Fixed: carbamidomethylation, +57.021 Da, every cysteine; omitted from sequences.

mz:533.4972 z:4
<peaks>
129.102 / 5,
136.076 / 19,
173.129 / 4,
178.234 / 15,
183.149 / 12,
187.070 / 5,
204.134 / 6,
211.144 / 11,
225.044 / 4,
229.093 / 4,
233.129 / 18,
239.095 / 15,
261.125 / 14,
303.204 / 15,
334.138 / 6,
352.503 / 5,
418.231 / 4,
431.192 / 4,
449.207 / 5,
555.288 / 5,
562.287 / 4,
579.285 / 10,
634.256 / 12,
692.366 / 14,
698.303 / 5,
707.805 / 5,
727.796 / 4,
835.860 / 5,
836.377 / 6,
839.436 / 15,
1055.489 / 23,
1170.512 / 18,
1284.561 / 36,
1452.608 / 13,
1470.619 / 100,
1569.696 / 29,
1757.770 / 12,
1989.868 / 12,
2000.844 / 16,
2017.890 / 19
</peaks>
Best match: LPYSTVGENN[Deamidated]GRGDDHDVGK
Assignment confidence: fairly confident
Monoisotopic mass: 2129.9614 Da; Matched intensity: 76%; Backbone bonds with an ion: 13 of 19; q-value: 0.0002; Protein's organism: Trichoplusia ni; Precursor neutral mass: 2129.960 Da; Order not shown by the fragments: G7-E8, G11-D15, G19-K20
Explained peaks: 129.102 (y1-H2O), 136.076 (Imm-Y), 183.149 (a2), 187.070 (int(GE)), 204.134 (y2), 211.144 (b2), 233.129 (int(PY-CO)), 261.125 (int(PY)), 303.204 (y3), 352.503 (y10^3), 418.231 (y4), 449.207 (int(PYST)), 555.288 (y5), 562.287 (b5), 698.303 (y13-H2O^2), 835.860 (y16^2), 1055.489 (y10), 1170.512 (y11), 1284.561 (y12), 1452.608 (y14-H2O), 1470.619 (y14), 1569.696 (y15), 1757.770 (y17), 2000.844 (y19-NH3), 2017.890 (y19)

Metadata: Organisms in this study: Spodoptera frugiperda and Trichoplusia ni. Peptides were produced with trypsin as the protease. The software merged each recognised isotope cluster into one peak at charge 1.